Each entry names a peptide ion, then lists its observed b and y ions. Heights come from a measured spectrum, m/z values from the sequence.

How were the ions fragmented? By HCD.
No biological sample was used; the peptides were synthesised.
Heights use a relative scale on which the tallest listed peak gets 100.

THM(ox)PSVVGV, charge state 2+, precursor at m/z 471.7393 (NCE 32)
118.086,42 "y1";
175.108,100 "y2";
239.114,70 "b2";
274.176,13 "y3";
285.621,9 "b5²⁺";
386.149,90 "b3";
570.234,18 "b5";
669.302,55 "b6";
704.365,14 "y7";
768.371,18 "b7";
825.392,8 "b8"

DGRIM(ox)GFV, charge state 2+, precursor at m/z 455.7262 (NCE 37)
118.086,60 "y1";
173.056,3 "b2";
221.624,1 "b4²⁺";
265.155,11 "y2";
295.142,8 "b5²⁺";
323.652,4 "b6²⁺";
329.157,47 "b3";
442.241,35 "b4";
582.296,54 "y5";
589.276,37 "b5";
646.298,100 "b6";
793.366,13 "b7"

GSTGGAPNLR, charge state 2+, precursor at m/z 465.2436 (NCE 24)
145.061,6 "b2";
175.119,6 "y1";
246.108,2 "b3";
285.672,3 "y5²⁺";
288.203,2 "y2";
303.130,3 "b4";
342.693,5 "y7²⁺";
360.151,3 "b5";
393.217,32 "y8²⁺";
431.188,3 "b6";
436.733,2 "y9²⁺";
499.299,100 "y4";
570.336,23 "y5";
627.357,55 "y6";
684.379,83 "y7";
785.426,12 "y8"

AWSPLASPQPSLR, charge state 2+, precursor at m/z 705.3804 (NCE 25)
175.119,2 "y1";
258.124,20 "b2";
345.156,15 "b3";
472.288,10 "y4";
533.306,100 "y10²⁺";
555.293,4 "b5";
576.822,53 "y11²⁺";
626.330,9 "b6";
697.399,37 "y6";
713.362,6 "b7";
784.431,36 "y7";
855.468,27 "y8";
938.473,3 "b9";
968.552,6 "y9";
1065.605,37 "y10";
1152.637,18 "y11"

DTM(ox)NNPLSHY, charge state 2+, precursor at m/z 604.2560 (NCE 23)
182.081,38 "y1";
217.082,11 "b2";
319.140,16 "y2";
364.117,9 "b3";
406.172,35 "y3";
478.160,8 "b4";
496.219,36 "y8²⁺";
513.719,7 "b9²⁺";
519.256,7 "y4";
546.743,18 "y9²⁺";
592.203,28 "b5";
616.309,100 "y5";
730.352,26 "y6";
802.340,8 "b7";
844.395,47 "y7";
991.430,19 "y8"